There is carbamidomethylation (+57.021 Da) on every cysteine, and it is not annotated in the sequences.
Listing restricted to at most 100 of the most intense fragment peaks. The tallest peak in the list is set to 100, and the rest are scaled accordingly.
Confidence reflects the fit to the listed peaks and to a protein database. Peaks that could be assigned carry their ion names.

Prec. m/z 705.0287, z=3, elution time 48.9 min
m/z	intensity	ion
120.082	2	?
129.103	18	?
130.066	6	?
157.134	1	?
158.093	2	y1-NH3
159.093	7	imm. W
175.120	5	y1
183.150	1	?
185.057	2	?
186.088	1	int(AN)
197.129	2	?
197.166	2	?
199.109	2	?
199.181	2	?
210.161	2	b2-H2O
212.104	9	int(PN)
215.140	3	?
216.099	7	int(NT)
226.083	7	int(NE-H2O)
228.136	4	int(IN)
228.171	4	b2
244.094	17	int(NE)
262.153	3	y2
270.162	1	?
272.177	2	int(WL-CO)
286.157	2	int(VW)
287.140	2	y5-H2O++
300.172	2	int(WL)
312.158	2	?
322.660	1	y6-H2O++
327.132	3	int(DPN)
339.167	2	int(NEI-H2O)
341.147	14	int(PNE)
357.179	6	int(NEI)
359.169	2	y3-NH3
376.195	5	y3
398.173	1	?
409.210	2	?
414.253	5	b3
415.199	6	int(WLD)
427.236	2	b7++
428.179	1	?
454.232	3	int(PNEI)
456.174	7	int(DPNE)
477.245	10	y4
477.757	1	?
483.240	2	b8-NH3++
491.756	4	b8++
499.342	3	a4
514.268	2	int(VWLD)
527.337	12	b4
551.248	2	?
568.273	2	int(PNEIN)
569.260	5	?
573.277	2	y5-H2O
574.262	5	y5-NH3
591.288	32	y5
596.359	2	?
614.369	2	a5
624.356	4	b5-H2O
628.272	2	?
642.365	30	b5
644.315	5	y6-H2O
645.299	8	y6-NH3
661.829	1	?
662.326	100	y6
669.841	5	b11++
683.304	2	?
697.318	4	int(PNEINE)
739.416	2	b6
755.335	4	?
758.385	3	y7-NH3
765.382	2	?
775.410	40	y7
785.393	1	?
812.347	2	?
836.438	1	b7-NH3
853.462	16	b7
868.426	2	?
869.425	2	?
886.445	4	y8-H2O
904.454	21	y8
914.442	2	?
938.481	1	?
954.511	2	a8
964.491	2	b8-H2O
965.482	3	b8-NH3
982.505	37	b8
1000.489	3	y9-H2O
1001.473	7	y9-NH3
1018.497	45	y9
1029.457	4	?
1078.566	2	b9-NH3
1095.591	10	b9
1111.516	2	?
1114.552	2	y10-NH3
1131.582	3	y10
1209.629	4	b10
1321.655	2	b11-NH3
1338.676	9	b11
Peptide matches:
- KVWLDPNEINEIANTNSR: 99%
Modifications: none
Calculated mass: 2112.0600 Da
Bond coverage: 16 of 17
From protein: Ribosomal protein L19 (LOC113496638, A0A7E5VTX2)
Neutral mass: 2112.064 Da

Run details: The sample was prepared from Trichoplusia ni. Sample details: strain: High Five cells; material: purified recombinant human UBR4/KCMF1/CALM1 complex with copurified insect proteins; extract: HisTrap affinity and size-exclusion purification. enzyme=trypsin. Which instrument and fragmentation? Orbitrap Exploris 480 and HCD.